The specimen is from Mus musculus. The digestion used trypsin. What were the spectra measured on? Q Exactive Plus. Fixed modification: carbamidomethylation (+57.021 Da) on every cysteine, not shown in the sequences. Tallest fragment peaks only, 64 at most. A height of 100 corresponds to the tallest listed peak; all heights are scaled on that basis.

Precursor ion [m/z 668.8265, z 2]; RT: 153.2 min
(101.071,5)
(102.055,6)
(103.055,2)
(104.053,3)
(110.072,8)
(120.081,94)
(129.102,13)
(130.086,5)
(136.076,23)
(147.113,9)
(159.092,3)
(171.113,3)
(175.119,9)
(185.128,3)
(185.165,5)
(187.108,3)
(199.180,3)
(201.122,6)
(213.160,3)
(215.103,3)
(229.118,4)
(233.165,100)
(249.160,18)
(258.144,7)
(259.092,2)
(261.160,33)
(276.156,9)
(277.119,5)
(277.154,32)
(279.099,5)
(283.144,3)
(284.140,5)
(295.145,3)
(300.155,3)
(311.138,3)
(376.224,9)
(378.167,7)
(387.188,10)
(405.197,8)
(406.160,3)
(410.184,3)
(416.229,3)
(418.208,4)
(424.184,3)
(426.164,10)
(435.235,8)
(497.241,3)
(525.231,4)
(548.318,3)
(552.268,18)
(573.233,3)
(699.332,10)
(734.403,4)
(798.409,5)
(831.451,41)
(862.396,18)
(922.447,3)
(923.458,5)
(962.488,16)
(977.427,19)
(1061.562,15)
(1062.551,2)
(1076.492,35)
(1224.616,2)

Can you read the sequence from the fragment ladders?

The uncharged mass of the precursor at m/z 668.8265 (2+) is 1335.638 Da.

The y-ion series, read from the C-terminus, with a start of 19.018 (water plus a proton):
y1 147.113: +128.095 = K
y2 276.156: +129.043 = E
y3 405.197: +129.041 = E
y4 552.268: +147.071 = F
y5 699.332: +147.064 = F
y6 862.396: +163.064 = Y
y7 977.427: +115.031 = D
y8 1076.492: +99.065 = V
Mass difference, last y ion to MH+: 260.15 = a gap that fits F + L/I (order open)

Putting the steps together: [260.15]VDYFFEEK. This is not a full sequence.

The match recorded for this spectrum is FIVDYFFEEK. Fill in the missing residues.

Gap 260.15 -> FI (260.152)
Calculated mass 1335.639 Da; observed 1335.638 Da.

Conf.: very high, 99%
Matched peaks: 233.165 a2; 120.081 Imm-F; 1076.492 y8; 261.160 b2; 136.076 Imm-Y; 977.427 y7; 552.268 y4; 862.396 y6; 129.102 y1-18; 426.164 internal DYF; 699.332 y5; 387.188 y3-18; 147.113 y1; 276.156 y2; 405.197 y3; 378.167 internal VDY; 258.144 y2-18; 102.055 Imm-E; 185.165 internal IV-28; 279.099 internal DY; 277.119 internal FE; 130.086 y1-17; 525.231 internal VDYF; 311.138 internal YF; 573.233 internal DYFF; 406.160 internal FEE; 295.145 internal FF; 187.108 internal VD-28; 213.160 internal IV; 215.103 internal VD; 283.144 internal YF-28; 424.184 internal FFE; 259.092 internal EE